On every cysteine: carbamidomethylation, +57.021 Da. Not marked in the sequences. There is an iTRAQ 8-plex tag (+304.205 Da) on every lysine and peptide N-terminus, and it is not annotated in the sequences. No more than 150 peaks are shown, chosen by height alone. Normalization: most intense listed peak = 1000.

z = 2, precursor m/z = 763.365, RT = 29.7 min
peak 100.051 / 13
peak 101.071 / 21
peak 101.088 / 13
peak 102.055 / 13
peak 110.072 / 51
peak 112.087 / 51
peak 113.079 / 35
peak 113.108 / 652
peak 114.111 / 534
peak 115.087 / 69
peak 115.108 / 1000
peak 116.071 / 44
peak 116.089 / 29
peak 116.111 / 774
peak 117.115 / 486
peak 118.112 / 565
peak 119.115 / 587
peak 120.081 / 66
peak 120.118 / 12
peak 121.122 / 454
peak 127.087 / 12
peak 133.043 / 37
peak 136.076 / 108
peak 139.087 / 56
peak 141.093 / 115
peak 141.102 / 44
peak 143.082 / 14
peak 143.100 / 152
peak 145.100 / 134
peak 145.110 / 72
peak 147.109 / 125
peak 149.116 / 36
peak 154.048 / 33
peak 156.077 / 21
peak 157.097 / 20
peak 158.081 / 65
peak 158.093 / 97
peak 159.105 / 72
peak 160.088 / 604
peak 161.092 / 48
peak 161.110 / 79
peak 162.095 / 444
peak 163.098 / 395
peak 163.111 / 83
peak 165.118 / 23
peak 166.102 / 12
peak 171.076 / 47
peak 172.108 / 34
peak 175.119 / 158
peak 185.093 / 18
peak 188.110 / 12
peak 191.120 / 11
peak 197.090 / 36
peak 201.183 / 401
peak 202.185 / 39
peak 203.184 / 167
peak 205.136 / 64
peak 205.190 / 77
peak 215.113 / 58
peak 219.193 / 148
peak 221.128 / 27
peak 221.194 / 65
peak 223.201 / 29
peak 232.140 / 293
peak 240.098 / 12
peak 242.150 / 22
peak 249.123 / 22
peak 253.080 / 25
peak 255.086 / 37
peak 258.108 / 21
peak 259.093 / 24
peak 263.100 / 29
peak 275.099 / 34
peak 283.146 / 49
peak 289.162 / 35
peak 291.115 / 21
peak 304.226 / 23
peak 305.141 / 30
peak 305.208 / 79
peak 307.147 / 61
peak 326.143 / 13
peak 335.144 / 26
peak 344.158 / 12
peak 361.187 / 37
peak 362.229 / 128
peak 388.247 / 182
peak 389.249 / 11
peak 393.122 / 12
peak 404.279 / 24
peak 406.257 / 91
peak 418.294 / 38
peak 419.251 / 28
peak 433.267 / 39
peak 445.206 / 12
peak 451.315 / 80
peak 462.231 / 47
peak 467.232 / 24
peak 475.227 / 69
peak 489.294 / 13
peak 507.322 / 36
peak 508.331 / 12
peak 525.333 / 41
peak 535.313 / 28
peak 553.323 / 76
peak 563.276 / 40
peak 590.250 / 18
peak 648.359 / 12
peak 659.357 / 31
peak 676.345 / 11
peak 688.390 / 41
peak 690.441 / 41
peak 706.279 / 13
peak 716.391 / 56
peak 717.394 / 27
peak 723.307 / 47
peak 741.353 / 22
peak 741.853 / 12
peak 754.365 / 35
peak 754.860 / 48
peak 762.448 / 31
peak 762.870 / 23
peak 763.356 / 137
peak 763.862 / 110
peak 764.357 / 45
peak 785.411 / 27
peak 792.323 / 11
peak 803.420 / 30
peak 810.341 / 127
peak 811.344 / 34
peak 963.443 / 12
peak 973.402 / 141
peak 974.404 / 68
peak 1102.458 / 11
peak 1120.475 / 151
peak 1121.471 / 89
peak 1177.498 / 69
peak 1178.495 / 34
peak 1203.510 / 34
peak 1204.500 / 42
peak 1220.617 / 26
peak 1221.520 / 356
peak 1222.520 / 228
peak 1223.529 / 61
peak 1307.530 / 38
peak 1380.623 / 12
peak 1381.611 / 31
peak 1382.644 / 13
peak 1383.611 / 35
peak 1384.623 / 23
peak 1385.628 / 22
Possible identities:
1) TFYSCTTEGR [99%]
Molecular formula: C58[13C]7H100N17[15N]O22S
Calculated monoisotopic mass: 1524.7185 Da
Matched intensity: 51%
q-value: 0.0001
From protein: Fibronectin (FN1, P02751)
Species: Homo sapiens
Order not fixed by the main ion series: none
What each peak is:
| m/z | ion |
|---|---|
| 115.108 | reporter |
| 116.111 | reporter |
| 113.108 | reporter |
| 119.115 | reporter |
| 118.112 | reporter |
| 114.111 | reporter |
| 117.115 | reporter |
| 121.122 | reporter |
| 232.140 | y2 |
| 175.119 | y1 |
| 1120.475 | y9 |
| 973.402 | y8 |
| 810.341 | y7 |
| 136.076 | Y immonium |
| 158.093 | y1-NH3 |
| 406.257 | b1 |
| 1121.471 | y9 13C |
| 553.323 | b2 |
| 974.404 | y8 13C |
| 215.113 | y2-NH3 |
| 716.391 | b3 |
| 112.087 | R-NH3 immonium |
| 754.860 | precursor-NH3(2+) |
| 462.231 | y4 |
| 723.307 | y6 |
| 688.390 | a3 |
| 525.333 | a2 |
| 563.276 | y5 |
| 361.187 | y3 |
| 133.043 | C(cam) immonium |
| 754.365 | precursor-H2O(2+) |
| 811.344 | y7 13C |
| 803.420 | b4 |
| 535.313 | b2-H2O |
| 785.411 | b4-H2O |
| 717.394 | b3 13C |
| 102.055 | E immonium |
| 706.279 | y6-NH3 |
| 963.443 | b5 |
| 344.158 | y3-NH3 |
| 445.206 | y4-NH3 |
| 120.118 | reporter |
| 792.323 | y7-H2O |
| 1102.458 | y9-H2O |

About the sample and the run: Sample source (organism): Homo sapiens. Recorded for this sample: material: uterosacral ligament connective tissue. The proteins were cleaved with trypsin. MS instrument: Q Exactive.